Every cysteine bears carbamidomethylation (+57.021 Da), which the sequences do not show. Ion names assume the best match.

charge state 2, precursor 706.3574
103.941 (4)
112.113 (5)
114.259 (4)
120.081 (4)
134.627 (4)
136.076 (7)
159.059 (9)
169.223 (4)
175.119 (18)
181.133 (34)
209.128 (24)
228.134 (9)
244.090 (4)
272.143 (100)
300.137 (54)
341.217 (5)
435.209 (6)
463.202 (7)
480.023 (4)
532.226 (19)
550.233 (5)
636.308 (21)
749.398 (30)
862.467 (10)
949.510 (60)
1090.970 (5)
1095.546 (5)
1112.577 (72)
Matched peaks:
175.12: y(1) +R
636.31: y(5)
749.40: y(6) +I
862.47: y(7) +L
949.51: y(8) +S
1112.58: y(9) +Y
300.14: b(2) +[Delta:H(2)C(2)]-CL
463.20: b(3) +Y
550.23: b(4) +S
1095.55: y(9)-NH3
532.23: b(4)-H2O
159.06: a(1)
272.14: a(2)
435.21: a(3)
228.13: internal IN
341.22: internal LIN
120.08: immonium F
136.08: immonium Y
Call: [Delta:H(2)C(2)]-CLYSLINEAFR (85%); else something unlisted (15%)
PTMs: an acetaldehyde adduct on the N-terminus
Error: +2.6 ppm
Explained intensity: 83%
From protein: Peroxisomal bifunctional enzyme (EHHADH, Q08426)
Protein's organism: Homo sapiens
Measured neutral mass: 1410.700 Da

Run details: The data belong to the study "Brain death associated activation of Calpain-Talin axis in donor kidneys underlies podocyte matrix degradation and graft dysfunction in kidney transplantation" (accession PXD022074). The sample analysed here came from Homo sapiens. For digestion, trypsin was used. Spectra from Q Exactive HF.